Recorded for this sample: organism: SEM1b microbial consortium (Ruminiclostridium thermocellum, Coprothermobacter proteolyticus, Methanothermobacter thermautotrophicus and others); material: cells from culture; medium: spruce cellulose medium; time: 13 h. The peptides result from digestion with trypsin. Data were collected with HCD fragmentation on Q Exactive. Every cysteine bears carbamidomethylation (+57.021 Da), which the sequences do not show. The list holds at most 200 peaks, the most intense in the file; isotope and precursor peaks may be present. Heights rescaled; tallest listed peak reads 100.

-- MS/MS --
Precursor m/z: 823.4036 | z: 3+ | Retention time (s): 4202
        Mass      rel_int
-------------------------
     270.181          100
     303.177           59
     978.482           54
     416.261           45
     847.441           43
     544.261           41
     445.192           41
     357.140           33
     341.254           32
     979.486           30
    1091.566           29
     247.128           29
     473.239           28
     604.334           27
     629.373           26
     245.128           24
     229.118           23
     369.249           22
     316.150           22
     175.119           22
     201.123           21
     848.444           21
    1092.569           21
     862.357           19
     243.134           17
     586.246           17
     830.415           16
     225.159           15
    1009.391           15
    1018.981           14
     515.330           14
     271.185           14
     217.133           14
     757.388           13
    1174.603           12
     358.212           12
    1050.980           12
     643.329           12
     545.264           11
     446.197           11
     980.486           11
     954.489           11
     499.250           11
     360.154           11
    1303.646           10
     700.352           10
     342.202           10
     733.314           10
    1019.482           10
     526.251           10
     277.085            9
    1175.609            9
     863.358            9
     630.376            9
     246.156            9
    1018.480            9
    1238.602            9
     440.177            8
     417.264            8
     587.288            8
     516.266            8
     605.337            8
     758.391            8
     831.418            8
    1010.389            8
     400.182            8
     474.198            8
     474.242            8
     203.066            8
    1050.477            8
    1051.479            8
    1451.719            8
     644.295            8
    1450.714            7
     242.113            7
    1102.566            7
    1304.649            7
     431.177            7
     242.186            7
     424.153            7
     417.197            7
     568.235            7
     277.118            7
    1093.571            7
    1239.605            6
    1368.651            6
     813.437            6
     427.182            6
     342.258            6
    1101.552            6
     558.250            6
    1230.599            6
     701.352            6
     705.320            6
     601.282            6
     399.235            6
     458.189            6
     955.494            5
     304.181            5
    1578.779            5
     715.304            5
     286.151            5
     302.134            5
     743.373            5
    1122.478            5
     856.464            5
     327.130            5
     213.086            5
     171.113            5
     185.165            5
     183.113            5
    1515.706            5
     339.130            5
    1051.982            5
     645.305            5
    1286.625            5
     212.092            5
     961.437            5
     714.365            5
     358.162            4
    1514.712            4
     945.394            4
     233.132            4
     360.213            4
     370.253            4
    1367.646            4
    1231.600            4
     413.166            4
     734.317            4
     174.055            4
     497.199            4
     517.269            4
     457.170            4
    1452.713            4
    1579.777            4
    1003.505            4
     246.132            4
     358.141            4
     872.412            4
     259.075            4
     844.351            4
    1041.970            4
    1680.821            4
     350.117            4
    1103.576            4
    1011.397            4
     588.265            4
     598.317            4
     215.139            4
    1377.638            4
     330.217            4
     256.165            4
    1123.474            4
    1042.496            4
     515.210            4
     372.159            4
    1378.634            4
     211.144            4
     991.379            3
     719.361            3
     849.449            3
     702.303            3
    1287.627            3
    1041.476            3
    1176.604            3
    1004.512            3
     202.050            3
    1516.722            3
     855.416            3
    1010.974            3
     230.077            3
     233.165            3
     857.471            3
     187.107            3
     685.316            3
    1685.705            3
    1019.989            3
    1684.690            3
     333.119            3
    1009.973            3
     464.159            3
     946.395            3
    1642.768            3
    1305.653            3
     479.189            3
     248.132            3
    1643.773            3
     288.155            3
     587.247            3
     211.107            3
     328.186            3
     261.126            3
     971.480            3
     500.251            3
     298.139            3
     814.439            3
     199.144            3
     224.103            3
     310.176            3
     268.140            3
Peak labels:
175.12  y1 +R
246.16  y2 +A
303.18  y3 +G
416.26  y4 +L
515.33  y5 +V
629.37  y6 +N
847.44  y7 +W[Dioxidation]
978.48  y8 +M
1091.57  y9 +L
1238.60  y10 +M[Oxidation]
1367.65  y11 +E
1514.71  y12 +F
1642.77  y14 +GA
872.41  y15^2 +T
1050.48  y19^2
270.18  b3 +VGI
369.25  b4 +V
954.49  b11
1101.55  b12 +F
1230.60  b13 +E
1377.64  b14 +M[Oxidation]
286.15  y3-17
399.24  y4-17
830.42  y7-17
1174.60  y10-64
1303.65  y11-64
1450.71  y12-64
1578.78  y14-64
1018.48  y19-64^2
1041.48  y19-18^2
242.19  a3
341.25  a4
224.10  int(PGS-18)
242.11  int(PGS)
357.14  int(PGSD)
424.15  int(FEM[Oxidation])
458.19  int(PGSDT)
464.16  int(MW[Dioxidation]N)
515.21  int(PGSDTG)
271.19  b3 iso1
304.18  y3 iso1
342.26  a4 iso1
358.14  int(PGSD) iso1
370.25  b4 iso1
417.26  y4 iso1
630.38  y6 iso1
831.42  y7-17 iso1
848.44  y7 iso1
849.45  y7 iso2
955.49  b11 iso1
979.49  y8 iso1
980.49  y8 iso2
1018.98  y19-64^2 iso1
1019.48  y19-64^2 iso2
1019.99  y19-64^2 iso3
1041.97  y19-18^2 iso1
1050.98  y19^2 iso1
1051.48  y19^2 iso2
1051.98  y19^2 iso3
1092.57  y9 iso1
1093.57  y9 iso2
1175.61  y10-64 iso1
1176.60  y10-64 iso2
1231.60  b13 iso1
1239.61  y10 iso1
1304.65  y11-64 iso1
1305.65  y11-64 iso2
1368.65  y11 iso1
1378.63  b14 iso1
1451.72  y12-64 iso1
1452.71  y12-64 iso2
1515.71  y12 iso1
1516.72  y12 iso2
1579.78  y14-64 iso1
1643.77  y14 iso1
Matches:
1. VGIVPGSDTGAFEM[Oxidation]LMW[Dioxidation]NVLGAR | 90%
Chemical formula: C108H170N28O34S2
Theoretical neutral mass: 2467.1876 Da
Error: +0.6 ppm
Backbone bonds with an ion: 16 of 22
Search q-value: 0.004
Order taken from the database: V1-I3, P5-D8, G10-A11